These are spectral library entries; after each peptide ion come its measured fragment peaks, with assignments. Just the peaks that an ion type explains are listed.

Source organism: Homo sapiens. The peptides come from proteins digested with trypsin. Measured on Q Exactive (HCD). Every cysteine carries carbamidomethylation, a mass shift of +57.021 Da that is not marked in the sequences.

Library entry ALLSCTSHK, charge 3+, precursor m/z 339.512
<peak mz="832.400" i="3"/> (y7)
<peak mz="719.316" i="40"/> (y6)
<peak mz="701.305" i="4"/> (y6-H2O)
<peak mz="632.284" i="20"/> (y5)
<peak mz="614.272" i="5"/> (y5-H2O)
<peak mz="486.179" i="3"/> (internal-CTSH)
<peak mz="472.253" i="14"/> (y4)
<peak mz="454.242" i="4"/> (y4-H2O)
<peak mz="416.704" i="7"/> (y7++)
<peak mz="371.204" i="9"/> (y3)
<peak mz="360.161" i="16"/> (y6++)
<peak mz="351.157" i="3"/> (y6-H2O++)
<peak mz="316.645" i="6"/> (y5++)
<peak mz="308.135" i="4"/> (y5-NH3++)
<peak mz="284.172" i="16"/> (y2)
<peak mz="266.161" i="10"/> (y2-H2O)
<peak mz="185.129" i="21"/> (b2)
<peak mz="157.134" i="100"/> (a2)
<peak mz="147.113" i="31"/> (y1)
<peak mz="133.044" i="7"/> (imm(C(cam)))
<peak mz="130.087" i="23"/> (y1-NH3)
<peak mz="129.103" i="32"/> (y1-H2O)
<peak mz="110.072" i="25"/> (imm(H))
Confidence in the match: 99%

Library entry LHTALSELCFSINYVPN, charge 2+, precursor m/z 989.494
<peak mz="1748.865" i="1"/> (b15)
<peak mz="1649.809" i="1"/> (b14)
<peak mz="1486.739" i="1"/> (b13)
<peak mz="1354.689" i="1"/> (b12-H2O)
<peak mz="1259.609" i="2"/> (b11)
<peak mz="1241.599" i="2"/> (b11-H2O)
<peak mz="1172.580" i="2"/> (b10)
<peak mz="1025.511" i="3"/> (b9)
<peak mz="865.482" i="4"/> (b8)
<peak mz="816.399" i="2"/> (b14-H2O++)
<peak mz="752.396" i="3"/> (b7)
<peak mz="734.386" i="2"/> (b7-H2O)
<peak mz="630.312" i="2"/> (b11++)
<peak mz="623.355" i="1"/> (b6)
<peak mz="621.304" i="3"/> (b11-H2O++)
<peak mz="605.344" i="1"/> (b6-H2O)
<peak mz="536.321" i="3"/> (b5)
<peak mz="423.236" i="2"/> (b4)
<peak mz="405.226" i="1"/> (b4-H2O)
<peak mz="377.182" i="2"/> (internal-NYV)
<peak mz="352.200" i="2"/> (b3)
<peak mz="329.183" i="4"/> (y3)
<peak mz="315.166" i="2"/> (internal-SIN)
<peak mz="278.114" i="2"/> (internal-NY)
<peak mz="251.151" i="5"/> (b2)
<peak mz="250.119" i="2"/> (internal-NY-CO)
<peak mz="235.108" i="1"/> (internal-FS)
<peak mz="230.114" i="100"/> (y2)
<peak mz="228.135" i="2"/> (internal-IN)
<peak mz="223.156" i="1"/> (a2)
<peak mz="217.082" i="1"/> (internal-SE)
<peak mz="213.087" i="12"/> (y2-NH3)
<peak mz="212.103" i="1"/> (y2-H2O)
<peak mz="201.124" i="3"/> (internal-LS)
<peak mz="197.128" i="2"/> (internal-VP)
<peak mz="183.113" i="1"/> (internal-LS-H2O)
<peak mz="173.129" i="2"/> (internal-LS-CO)
<peak mz="136.076" i="8"/> (imm(Y))
<peak mz="133.061" i="7"/> (y1)
<peak mz="133.043" i="2"/> (imm(C(cam)))
<peak mz="120.081" i="9"/> (imm(F))
<peak mz="110.072" i="4"/> (imm(H))
<peak mz="102.056" i="1"/> (imm(E))
Confidence in the match: 99%